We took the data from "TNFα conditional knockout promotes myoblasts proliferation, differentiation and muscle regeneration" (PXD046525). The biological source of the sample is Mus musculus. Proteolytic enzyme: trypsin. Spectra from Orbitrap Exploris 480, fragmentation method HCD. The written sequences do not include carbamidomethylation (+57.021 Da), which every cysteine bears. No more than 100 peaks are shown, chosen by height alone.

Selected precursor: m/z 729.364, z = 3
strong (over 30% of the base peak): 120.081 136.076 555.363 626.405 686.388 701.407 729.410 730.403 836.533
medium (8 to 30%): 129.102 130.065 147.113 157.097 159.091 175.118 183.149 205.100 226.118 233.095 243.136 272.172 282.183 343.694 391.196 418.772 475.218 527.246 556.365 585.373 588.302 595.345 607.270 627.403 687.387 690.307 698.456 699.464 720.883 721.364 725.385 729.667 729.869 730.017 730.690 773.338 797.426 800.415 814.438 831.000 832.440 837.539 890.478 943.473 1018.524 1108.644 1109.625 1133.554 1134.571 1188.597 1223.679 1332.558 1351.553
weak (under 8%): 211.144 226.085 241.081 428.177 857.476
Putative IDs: {"SPNEVYTWEEDPLAGIIPR": "probable"}
Modifications: none; Formula: C99H148N24O32; Bonds covered: 8 of 18; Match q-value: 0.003; Protein: Kinesin-like protein KIF11 (Kif11, Q6P9P6); Residues: 119-137; Protein's organism: Mus musculus; Order not fixed by the main ion series: S1-E4, T7-D11, P12-L13, G15-I17
Identified fragments:
immonium Y: 136.08
a(2): 157.10
immonium W: 159.09
y(1): 175.12
y(2): 272.17
internal-PLA: 282.18
y(8)(2+): 418.77
b(4): 428.18
b(5): 527.25
y(5): 555.36
y(5)+i: 556.37
y(6): 626.41
y(6)+i: 627.40
b(6): 690.31
b(7)-H2O: 773.34
y(8): 836.53
y(8)+i: 837.54
b(11)-H2O: 1332.56